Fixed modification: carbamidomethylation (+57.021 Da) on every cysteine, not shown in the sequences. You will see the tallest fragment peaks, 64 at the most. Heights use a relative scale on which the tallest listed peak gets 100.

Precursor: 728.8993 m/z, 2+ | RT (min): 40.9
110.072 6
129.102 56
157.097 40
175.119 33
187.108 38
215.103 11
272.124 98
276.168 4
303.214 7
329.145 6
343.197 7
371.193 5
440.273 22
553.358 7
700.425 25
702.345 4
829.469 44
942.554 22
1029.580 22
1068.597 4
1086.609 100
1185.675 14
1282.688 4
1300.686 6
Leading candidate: GVDVGSIEFIHKR (confidence 0.99)
Mods: none
Monoisotopic mass: 1455.7834 Da
Matched intensity: 97%
Bond coverage: 11 of 12
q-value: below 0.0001
Neutral mass: 1455.784 Da
Annotated peaks: 110.072 immonium H | 129.102 a2 | 157.097 b2 | 175.119 y1 | 187.108 internal VD-CO | 215.103 internal VD | 272.124 b3 | 303.214 y2 | 343.197 a4 | 371.193 b4 | 440.273 y3 | 553.358 y4 | 700.425 y5 | 829.469 y6 | 942.554 y7 | 1029.580 y8 | 1068.597 y9-H2O | 1086.609 y9 | 1185.675 y10 | 1282.688 b12

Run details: Organism(s): Microbacterium sp. The sample: strain: HG3. Protease used: trypsin. For these measurements the instrument was Q Exactive HF.